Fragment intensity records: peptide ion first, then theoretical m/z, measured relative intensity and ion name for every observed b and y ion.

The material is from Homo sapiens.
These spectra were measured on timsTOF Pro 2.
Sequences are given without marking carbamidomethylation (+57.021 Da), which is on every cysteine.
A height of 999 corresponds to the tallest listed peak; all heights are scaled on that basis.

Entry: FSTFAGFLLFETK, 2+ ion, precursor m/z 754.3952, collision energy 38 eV
(235.108) 306 <b2>
(248.160) 300 <y2>
(336.155) 753 <b3>
(377.203) 819 <y3>
(483.224) 253 <b4>
(524.271) 979 <y4>
(554.261) 133 <b5>
(611.282) 93 <b6>
(637.356) 559 <y5>
(750.440) 460 <y6>
(758.351) 266 <b7>
(897.508) 320 <y7>
(954.529) 999 <y8>
(1025.567) 393 <y9>
(1172.635) 526 <y10>
(1273.683) 153 <y11>
(1360.715) 67 <y12>
(1361.678) 160 <b12>

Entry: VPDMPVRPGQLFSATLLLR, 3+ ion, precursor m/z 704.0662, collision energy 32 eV
(312.155) 460 <b3>
(401.287) 745 <y3>
(443.196) 682 <b4>
(514.371) 729 <y4>
(540.249) 159 <b5>
(595.821) 999 <b11++>
(615.419) 349 <y5>
(639.317) 539 <b6>
(658.390) 539 <y12++>
(686.456) 888 <y6>
(712.871) 460 <b13++>
(736.441) 793 <y13++>
(773.488) 951 <y7>
(785.975) 523 <y14++>
(798.914) 872 <b15++>
(834.501) 729 <y15++>
(900.022) 602 <y16++>
(920.556) 349 <y8>
(957.535) 174 <y17++>
(1006.062) 349 <y18++>
(1033.641) 507 <y9>

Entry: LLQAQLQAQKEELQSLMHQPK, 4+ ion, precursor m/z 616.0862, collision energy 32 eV
(244.166) 117 <y2>
(372.224) 287 <y3>
(377.207) 255 <y6++>
(420.723) 999 <y7++>
(509.283) 553 <y4>
(541.295) 393 <y9++>
(640.324) 606 <y5>
(667.414) 106 <b6>
(753.408) 117 <y6>
(795.472) 117 <b7>
(811.449) 531 <b14++>
(840.440) 255 <y7>
(954.504) 457 <y16++>
(968.498) 138 <y8>
(1018.533) 234 <y17++>
(1054.052) 478 <y18++>
(1210.625) 244 <y10>
(1251.706) 159 <b11>